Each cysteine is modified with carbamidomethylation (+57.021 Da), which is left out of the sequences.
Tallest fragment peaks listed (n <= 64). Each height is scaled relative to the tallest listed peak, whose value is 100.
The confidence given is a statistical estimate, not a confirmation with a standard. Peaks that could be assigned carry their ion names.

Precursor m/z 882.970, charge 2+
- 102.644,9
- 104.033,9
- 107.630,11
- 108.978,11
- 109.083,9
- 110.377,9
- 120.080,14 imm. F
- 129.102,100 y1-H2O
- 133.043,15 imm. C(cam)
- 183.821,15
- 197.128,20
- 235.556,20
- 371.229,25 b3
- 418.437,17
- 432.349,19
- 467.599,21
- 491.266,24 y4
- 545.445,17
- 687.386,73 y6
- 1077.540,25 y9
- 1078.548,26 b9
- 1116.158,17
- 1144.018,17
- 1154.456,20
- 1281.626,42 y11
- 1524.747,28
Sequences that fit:
- IKELGFENFPVCIAK: very likely
Modified residues: only the fixed ones | Formula: C82H129N19O22S | Theoretical neutral mass: 1763.9280 Da | Backbone bonds with an ion: 5 of 14 | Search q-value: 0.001 | Protein: Formate--tetrahydrofolate ligase (fhs, A0A2D3NBK1) | Protein positions: 474-488 | Measured neutral mass: 1763.925 Da | Residues whose order the peaks leave open: I1-E3, G5-F6, E7-F9, P10-V11, C12-K15

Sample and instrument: Species: Prevotella intermedia ATCC 25611 = DSM 20706. Proteins were digested with trypsin. Acquired on Orbitrap Fusion Lumos.